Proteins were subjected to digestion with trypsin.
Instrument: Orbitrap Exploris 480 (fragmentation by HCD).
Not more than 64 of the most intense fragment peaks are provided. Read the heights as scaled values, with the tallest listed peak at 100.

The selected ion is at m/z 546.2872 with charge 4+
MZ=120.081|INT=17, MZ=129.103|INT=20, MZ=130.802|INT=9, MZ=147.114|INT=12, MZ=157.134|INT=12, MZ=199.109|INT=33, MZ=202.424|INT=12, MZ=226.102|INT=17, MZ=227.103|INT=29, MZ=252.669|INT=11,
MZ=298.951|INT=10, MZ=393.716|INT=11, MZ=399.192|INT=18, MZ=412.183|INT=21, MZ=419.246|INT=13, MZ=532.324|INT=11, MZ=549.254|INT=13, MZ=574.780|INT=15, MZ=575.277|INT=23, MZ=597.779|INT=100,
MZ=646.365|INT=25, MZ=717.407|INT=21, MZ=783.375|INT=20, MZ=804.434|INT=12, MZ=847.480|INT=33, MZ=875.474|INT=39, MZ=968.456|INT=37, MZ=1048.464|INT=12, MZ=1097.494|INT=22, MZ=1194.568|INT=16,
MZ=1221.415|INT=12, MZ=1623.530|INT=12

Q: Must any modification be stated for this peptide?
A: Nope.

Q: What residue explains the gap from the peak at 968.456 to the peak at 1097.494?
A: gap=129.038; residue=glutamate (E); residue mass=129.043

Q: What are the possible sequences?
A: YRVLNASAIPEGQFMDSRK - 99%

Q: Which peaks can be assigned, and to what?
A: 147.11 -> y1 | 783.38 -> y6 | 968.46 -> y8 | 1097.49 -> y9 | 549.25 -> y9++ | 1194.57 -> y10 | 597.78 -> y10++ | 419.25 -> b3 | 532.32 -> b4 | 646.37 -> b5 | 717.41 -> b6 | 804.43 -> b7 | 875.47 -> b8 | 129.10 -> y1-H2O | 393.72 -> b7-H2O++ | 847.48 -> a8 | 199.11 -> internal-PE-CO | 227.10 -> internal-PE | 412.18 -> internal-PEGQ | 120.08 -> immonium F

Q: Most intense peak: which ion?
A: The ion at m/z 597.779 is y10++, corresponding to the last 10 residues (PEGQFMDSRK), charge 2+.

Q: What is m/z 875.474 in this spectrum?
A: m/z 875.474 is due to b8, that is, the first 8 residues (YRVLNASA), charge 1+.

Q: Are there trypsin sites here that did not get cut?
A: The chain stayed uncut after R2 and R18, which makes 2.